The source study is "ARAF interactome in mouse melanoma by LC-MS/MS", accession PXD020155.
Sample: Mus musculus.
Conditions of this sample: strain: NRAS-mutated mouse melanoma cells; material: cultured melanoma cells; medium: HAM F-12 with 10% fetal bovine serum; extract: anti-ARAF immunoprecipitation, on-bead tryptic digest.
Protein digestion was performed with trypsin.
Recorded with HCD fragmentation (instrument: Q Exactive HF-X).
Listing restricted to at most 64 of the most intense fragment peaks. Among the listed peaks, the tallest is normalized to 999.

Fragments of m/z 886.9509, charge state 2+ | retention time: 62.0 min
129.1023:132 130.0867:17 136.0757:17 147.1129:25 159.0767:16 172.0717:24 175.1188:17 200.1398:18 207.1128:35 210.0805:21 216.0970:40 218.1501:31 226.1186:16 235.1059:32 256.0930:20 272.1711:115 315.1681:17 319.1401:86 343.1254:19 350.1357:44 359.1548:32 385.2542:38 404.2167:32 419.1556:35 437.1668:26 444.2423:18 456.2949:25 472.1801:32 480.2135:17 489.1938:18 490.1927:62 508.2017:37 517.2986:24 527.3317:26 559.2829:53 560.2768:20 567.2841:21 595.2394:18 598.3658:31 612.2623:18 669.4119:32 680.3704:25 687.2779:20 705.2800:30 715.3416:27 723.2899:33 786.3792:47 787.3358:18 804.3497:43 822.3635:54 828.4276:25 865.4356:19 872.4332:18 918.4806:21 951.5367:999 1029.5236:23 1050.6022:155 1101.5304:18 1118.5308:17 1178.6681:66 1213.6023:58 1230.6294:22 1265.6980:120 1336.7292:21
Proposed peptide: SFDSASQVPNAAAAAIPR
Confidence in the match: 99%
Alternative assignments: -
Molecular formula: C76H121N23O26 | Calculated monoisotopic mass: 1771.8853 Da | Precursor mass error: +1.1 ppm | Matched intensity: 68% | Cleavages seen: 14 of 17 | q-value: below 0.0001 | From protein: Cytospin-A (Specc1l, Q2KN98) | Location: 848-865 | Neutral mass: 1771.887 Da
Labelled peaks:
* 159.0767 = SA internal
* 175.1188 = y1
* 207.1128 = a2
* 216.0970 = SQ internal
* 235.1059 = b2
* 272.1711 = y2
* 315.1681 = SQV internal
* 350.1357 = b3
* 385.2542 = y3
* 419.1556 = b4-H2O
* 437.1668 = b4
* 456.2949 = y4
* 490.1927 = b5-H2O
* 508.2017 = b5
* 517.2986 = y11-NH3(2+)
* 527.3317 = y5
* 595.2394 = b6
* 598.3658 = y6
* 669.4119 = y7
* 705.2800 = b7-H2O
* 723.2899 = b7
* 804.3497 = b8-H2O
* 822.3635 = b8
* 951.5367 = y10
* 1050.6022 = y11
* 1178.6681 = y12
* 1265.6980 = y13
* 1336.7292 = y14